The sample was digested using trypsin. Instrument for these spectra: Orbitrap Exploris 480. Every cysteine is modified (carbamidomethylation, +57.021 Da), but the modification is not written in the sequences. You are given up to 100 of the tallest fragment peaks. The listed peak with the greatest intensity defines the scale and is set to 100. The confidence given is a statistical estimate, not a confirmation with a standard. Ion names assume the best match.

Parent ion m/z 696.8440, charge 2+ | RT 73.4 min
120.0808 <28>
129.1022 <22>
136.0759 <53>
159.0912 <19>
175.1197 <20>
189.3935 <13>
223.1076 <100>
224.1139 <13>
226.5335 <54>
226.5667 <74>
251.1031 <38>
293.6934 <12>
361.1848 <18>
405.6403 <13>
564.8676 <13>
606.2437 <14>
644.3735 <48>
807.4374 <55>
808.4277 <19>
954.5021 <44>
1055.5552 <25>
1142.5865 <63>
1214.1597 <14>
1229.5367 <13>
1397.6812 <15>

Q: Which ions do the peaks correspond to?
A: 120.0808 Imm-F, 136.0759 Imm-Y, 175.1197 y1, 223.1076 a2, 251.1031 b2, 361.1848 y3, 644.3735 y6, 807.4374 y7, 954.5021 y8, 1055.5552 y9, 1142.5865 y10

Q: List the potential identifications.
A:
  SYSTFYGLIGER, probability 0.99

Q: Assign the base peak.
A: m/z 223.1076 is labelled a2, which refers to the first 2 residues (SY), charge 1+, minus CO.

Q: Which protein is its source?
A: MIF4G-domain-containing protein (DAEQUDRAFT_668165, A0A165R2M3, Daedalea quercina), residues 405 to 416; the same sequence is also encoded elsewhere (other genes: 1).

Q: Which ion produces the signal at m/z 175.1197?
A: m/z 175.1197 is y1: the last residue (R), charge 1+.

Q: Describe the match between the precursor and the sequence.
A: The theoretical value, m/z 696.8433, yields a relative error of +0.9 ppm.